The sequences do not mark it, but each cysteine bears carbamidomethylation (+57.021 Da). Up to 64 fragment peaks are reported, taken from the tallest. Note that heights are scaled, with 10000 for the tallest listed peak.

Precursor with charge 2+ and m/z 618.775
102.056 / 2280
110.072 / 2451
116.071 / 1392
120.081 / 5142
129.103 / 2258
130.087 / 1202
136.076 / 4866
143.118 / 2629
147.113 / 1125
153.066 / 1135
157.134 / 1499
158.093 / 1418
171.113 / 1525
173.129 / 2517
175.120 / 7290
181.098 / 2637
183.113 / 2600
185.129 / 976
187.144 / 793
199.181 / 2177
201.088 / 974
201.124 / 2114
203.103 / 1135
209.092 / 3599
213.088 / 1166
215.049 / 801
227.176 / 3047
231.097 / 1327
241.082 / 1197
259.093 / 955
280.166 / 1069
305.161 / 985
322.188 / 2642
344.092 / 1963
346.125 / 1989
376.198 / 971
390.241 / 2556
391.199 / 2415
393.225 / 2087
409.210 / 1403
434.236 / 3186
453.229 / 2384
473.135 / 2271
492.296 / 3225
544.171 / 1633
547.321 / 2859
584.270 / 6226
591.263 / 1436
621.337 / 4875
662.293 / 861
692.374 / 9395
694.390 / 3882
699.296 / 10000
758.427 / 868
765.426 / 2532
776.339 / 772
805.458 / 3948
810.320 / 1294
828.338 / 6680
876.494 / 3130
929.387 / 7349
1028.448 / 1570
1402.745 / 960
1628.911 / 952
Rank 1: (pyro)-QPVTEDMMFR [firm]
Modifications: cyclisation to pyroglutamate on the N-terminus; Formula: C53H81N13O17S2; Calculated monoisotopic mass: 1235.5315 Da; Intensity explained: 41%; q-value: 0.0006; Source protein: RNA-binding protein (Tb11.01.5680, Q382C8); Position in protein: 52-61; Organism: Trypanosoma brucei; Measured neutral mass: 1235.535 Da
Peak identities: 102.056 -> imm E, 120.081 -> imm F, 158.093 -> y(1)-17, 175.120 -> y(1), 181.098 -> a(2), 209.092 -> b(2), 280.166 -> a(3), 305.161 -> y(2)-17, 322.188 -> y(2), 346.125 -> int TED, 391.199 -> b(4)-18, 409.210 -> b(4), 453.229 -> y(3), 584.270 -> y(4), 699.296 -> y(5), 828.338 -> y(6), 929.387 -> y(7), 1028.448 -> y(8)

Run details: This sample is of Trypanosoma brucei origin. Experimental condition: material: cells; time: bloodstream form. Proteolytic enzyme: trypsin. Instrument | Q Exactive. Where isotope peaks gave a fragment's charge, it was converted to its singly charged m/z.